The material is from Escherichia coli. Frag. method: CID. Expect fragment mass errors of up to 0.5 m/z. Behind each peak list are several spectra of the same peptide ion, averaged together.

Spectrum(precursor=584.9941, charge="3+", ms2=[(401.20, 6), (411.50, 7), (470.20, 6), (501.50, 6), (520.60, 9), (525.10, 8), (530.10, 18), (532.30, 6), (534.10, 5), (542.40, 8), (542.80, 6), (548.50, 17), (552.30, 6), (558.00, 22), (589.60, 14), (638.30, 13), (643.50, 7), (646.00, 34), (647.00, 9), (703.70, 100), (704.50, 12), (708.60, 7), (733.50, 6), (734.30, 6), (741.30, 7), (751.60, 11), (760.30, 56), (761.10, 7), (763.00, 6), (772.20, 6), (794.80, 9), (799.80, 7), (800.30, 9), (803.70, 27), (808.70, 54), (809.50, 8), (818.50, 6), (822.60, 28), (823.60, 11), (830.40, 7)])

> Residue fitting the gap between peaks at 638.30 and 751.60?
The interval measures 113.30 and matches leucine or isoleucine (L/I), residue mass 113.08.

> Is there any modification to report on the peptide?
Yes, specifically oxidation on M1.

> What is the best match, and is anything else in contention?
M[Oxidation]SLDINQIALHQLIK
Conf.: 99%
Other candidates: n/a

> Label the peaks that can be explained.
589.60 y(10)^2; 638.30 y(5); 646.00 y(11)^2; 703.70 y(12)^2; 733.50 y(6)-H2O; 751.60 y(6); 760.30 y(13)^2; 803.70 y(14)^2; 818.50 b(7); 822.60 y(7); 823.60 y(7) isotope

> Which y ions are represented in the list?
y5, y6, y7, y10, y11, y12, y13 and y14.

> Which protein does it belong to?
Nucleoid-associated protein YejK (yejK, P33920), residues 1 to 15.